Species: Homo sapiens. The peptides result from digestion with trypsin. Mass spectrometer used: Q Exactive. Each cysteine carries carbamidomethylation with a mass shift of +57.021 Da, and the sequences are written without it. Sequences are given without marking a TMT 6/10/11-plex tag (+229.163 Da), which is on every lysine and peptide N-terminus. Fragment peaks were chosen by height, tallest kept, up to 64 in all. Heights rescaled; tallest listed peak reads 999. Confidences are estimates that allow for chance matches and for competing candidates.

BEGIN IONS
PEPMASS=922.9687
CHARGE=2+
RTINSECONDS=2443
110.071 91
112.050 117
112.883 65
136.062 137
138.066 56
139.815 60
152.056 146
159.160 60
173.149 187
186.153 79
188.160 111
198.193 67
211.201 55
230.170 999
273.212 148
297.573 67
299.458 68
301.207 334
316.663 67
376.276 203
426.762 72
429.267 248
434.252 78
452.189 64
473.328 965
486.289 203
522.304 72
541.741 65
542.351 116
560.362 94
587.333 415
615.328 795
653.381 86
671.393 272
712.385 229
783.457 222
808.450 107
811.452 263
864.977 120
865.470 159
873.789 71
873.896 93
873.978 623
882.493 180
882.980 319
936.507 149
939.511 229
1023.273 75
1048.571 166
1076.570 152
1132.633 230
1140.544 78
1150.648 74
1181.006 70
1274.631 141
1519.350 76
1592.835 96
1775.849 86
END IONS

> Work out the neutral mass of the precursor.
Using (m/z − 1.00728) × 2, the mass is 1843.923 Da.

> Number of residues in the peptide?
The peptide is 13 residues long.

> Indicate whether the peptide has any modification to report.
Yes. Modification entry: phosphorylation on S11.

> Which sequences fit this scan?
AQGEPVAGHES(ph)PK (99%)

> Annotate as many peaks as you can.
{"376.276": "y1", "473.328": "y2", "301.207": "b1", "429.267": "b2", "486.289": "b3", "615.328": "b4", "712.385": "b5", "811.452": "b6", "882.493": "b7", "939.511": "b8", "1076.570": "b9", "542.351": "y3-H3PO4", "671.393": "y4-H3PO4", "808.450": "y5-H3PO4", "936.507": "y7-H3PO4", "1132.633": "y9-H3PO4", "865.470": "b7-NH3", "1274.631": "b11-H3PO4", "273.212": "a1", "587.333": "a4", "783.457": "a6", "1048.571": "a9", "873.978": "precursor-H3PO4²⁺", "110.071": "H immonium", "230.170": "whole tag"}

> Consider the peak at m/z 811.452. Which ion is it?
m/z 811.452 represents b6, namely the first 6 residues (AQGEPV), charge 1+.

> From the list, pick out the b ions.
b1, b2, b3, b4, b5, b6, b7, b8 and b9.

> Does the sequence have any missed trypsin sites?
None were missed.

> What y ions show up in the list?
y1 and y2.